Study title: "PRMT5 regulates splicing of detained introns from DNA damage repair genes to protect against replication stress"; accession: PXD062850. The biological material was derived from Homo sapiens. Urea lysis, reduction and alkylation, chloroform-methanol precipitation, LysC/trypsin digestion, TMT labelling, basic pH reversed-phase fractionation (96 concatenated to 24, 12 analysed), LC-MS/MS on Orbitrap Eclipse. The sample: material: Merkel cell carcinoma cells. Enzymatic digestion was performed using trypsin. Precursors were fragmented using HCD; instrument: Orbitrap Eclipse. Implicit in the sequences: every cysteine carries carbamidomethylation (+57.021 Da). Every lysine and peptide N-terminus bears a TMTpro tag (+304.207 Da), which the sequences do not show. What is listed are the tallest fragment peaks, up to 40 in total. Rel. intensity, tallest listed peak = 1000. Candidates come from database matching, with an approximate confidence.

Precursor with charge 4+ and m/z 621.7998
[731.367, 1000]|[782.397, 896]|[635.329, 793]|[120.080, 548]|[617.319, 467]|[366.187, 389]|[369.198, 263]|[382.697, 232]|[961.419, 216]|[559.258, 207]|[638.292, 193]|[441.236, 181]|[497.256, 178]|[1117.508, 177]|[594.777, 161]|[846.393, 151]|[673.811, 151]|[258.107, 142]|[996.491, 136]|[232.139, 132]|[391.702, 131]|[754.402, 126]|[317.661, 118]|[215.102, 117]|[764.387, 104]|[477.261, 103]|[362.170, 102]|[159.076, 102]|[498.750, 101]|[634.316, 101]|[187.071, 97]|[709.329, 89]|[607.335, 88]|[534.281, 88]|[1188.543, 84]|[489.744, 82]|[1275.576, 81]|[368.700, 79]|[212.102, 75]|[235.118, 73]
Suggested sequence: GDGTFVDAAASAGVDDPHQHGR
Est. probability: 0.99
Modifications: only the fixed ones
Precursor error: -2.0 ppm
From protein: Cartilage acidic protein 1 (CRTAC1, Q9NQ79)
Position in protein: 272-293
Taxon: Homo sapiens
Order not shown by the fragments: G1-D2, V6-D7, G13-V14, G21-R22
Peaks accounted for: y2 232.139; y3 369.198; y4 497.256; y5 634.316; y5^2+ 317.661; y6 731.367; y6^2+ 366.187; y7 846.393; y8 961.419; y10 1117.508; y10^2+ 559.258; y11 1188.543; y11^2+ 594.777; y12 1275.576; y12^2+ 638.292; y13^2+ 673.811; y14^2+ 709.329; b2 477.261; b3 534.281; b4 635.329; b5 782.397; b7 996.491; b4-H2O 617.319; b5-H2O 764.387; a4 607.335; a5 754.402; int. GT 159.076; int. DA 187.071; int. VD 215.102; int. PH 235.118; int. DAA 258.107; int. FVD 362.170; immonium F 120.080